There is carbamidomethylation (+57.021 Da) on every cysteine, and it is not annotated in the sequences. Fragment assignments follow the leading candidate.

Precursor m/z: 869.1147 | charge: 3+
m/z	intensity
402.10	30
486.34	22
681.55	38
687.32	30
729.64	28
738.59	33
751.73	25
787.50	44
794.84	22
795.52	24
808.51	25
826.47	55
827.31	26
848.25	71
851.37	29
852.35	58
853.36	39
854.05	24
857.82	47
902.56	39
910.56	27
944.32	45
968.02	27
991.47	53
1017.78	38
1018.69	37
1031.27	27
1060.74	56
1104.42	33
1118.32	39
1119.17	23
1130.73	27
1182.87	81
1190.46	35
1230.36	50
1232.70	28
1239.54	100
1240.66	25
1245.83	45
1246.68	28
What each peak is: none
First choice: no confident match
Measured neutral mass: 2604.322 Da

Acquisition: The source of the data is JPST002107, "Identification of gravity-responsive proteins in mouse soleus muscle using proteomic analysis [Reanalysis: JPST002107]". Species sampled: Mus musculus. Protease for the digest: trypsin. Data acquired on LTQ Orbitrap Elite. Fragment m/z values are accurate only to about 0.5.